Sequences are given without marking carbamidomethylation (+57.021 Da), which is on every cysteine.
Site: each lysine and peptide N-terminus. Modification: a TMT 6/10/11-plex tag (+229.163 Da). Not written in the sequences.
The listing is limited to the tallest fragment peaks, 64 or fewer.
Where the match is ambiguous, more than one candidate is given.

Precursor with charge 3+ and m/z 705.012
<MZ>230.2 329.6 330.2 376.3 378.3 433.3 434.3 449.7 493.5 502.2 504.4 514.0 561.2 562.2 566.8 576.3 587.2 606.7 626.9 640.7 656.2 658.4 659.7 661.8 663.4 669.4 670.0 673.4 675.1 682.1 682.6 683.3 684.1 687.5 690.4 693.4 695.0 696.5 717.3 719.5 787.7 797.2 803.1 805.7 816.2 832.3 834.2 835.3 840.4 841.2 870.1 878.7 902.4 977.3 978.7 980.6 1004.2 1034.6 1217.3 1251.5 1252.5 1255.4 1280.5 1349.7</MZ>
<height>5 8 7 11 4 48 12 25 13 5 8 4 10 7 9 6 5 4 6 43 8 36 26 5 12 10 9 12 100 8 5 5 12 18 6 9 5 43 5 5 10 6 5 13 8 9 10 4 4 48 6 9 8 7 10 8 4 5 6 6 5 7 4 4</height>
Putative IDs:
1. CHEFVTFECP(+15.99)GAGK, tentative
Annotation:
y2 433.3
b12^2 841.2
b8^2 640.7
b11^2 805.7
y2 M+1 434.3
y1 376.3
y4 561.2
y6 834.2
b12-18^2 or b12-17^2 832.3
b7-18^2 566.8
y3 504.4
b5 902.4
b6^2 502.2
y6 M+1 835.3

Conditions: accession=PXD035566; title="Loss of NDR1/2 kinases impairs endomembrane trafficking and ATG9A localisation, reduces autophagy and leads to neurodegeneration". Biological source: Mus musculus. Sample details: strain: C57BL/6J background; material: hippocampus; time: postnatal day 20; extract: total proteome (phospho-enrichment flow-through), high-pH reversed-phase fraction; tmt mix: 5 control and 5 Ndr1/2 double knockout hippocampi; fraction: high-pH fraction 4. The protein sample was treated with trypsin for digestion. Measured on Orbitrap Eclipse (CID). Low-resolution MS/MS; allow 0.5 m/z on fragment masses.